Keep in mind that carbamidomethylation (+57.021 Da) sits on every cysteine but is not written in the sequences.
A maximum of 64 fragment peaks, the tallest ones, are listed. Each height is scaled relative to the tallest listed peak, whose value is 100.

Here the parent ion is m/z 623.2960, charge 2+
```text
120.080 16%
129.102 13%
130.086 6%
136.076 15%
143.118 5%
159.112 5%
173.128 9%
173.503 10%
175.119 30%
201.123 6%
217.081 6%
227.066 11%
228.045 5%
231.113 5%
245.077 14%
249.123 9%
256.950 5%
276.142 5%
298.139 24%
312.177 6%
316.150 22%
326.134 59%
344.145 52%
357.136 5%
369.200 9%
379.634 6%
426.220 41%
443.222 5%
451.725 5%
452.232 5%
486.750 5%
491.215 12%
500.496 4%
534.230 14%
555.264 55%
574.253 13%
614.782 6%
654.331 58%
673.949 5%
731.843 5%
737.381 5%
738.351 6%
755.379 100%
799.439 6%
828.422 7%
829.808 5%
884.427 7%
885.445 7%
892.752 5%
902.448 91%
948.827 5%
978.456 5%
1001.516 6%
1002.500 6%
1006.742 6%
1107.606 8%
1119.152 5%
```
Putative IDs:
1) [Formyl]-ESVFTVEGGHR (85%)
Chemical formula: C53H80N16O19
Matched intensity: 74%
Bond coverage: 9 of 10
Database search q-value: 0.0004
Order not shown by the fragments: E1-S2
Marked peaks:
```text
120.080 16% "F immonium"
129.102 13% "unknown"
130.086 6% "unknown"
136.076 15% "unknown"
143.118 5% "unknown"
159.112 5% "unknown"
173.128 9% "TV-CO internal"
173.503 10% "unknown"
175.119 30% "y1"
201.123 6% "TV internal"
217.081 6% "a2"
227.066 11% "b2-H2O"
228.045 5% "unknown"
231.113 5% "FT-H2O internal"
245.077 14% "b2"
249.123 9% "FT internal"
256.950 5% "unknown"
276.142 5% "unknown"
298.139 24% "unknown"
312.177 6% "y2"
316.150 22% "a3"
326.134 59% "b3-H2O"
344.145 52% "b3"
357.136 5% "unknown"
369.200 9% "y3"
379.634 6% "unknown"
426.220 41% "y4"
443.222 5% "unknown"
451.725 5% "y8^2"
452.232 5% "unknown"
486.750 5% "unknown"
491.215 12% "b4"
500.496 4% "unknown"
534.230 14% "unknown"
555.264 55% "y5"
574.253 13% "b5-H2O"
614.782 6% "precursor-NH3^2"
654.331 58% "y6"
673.949 5% "unknown"
731.843 5% "unknown"
737.381 5% "unknown"
738.351 6% "y7-NH3"
755.379 100% "y7"
799.439 6% "unknown"
828.422 7% "unknown"
829.808 5% "unknown"
884.427 7% "unknown"
885.445 7% "unknown"
892.752 5% "unknown"
902.448 91% "y8"
948.827 5% "unknown"
978.456 5% "unknown"
1001.516 6% "y9"
1002.500 6% "unknown"
1006.742 6% "unknown"
1107.606 8% "unknown"
1119.152 5% "unknown"
```

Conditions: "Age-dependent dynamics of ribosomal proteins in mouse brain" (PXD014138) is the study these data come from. Taxonomy: Mus musculus. The study examines how ribosomal protein composition changes with age in mouse brain tissues (cerebellum, hippocampus, cortex) compared with liver. Monosomes and polysomes were isolated at juvenile, young adult and mature adult ages and their proteins quantified by LC-MS/MS. Only one run is present, which appears to be a spectral library acquisition. Sample details: strain: CD-1 IGS. Protein cleavage by trypsin. Recorded on Orbitrap Fusion.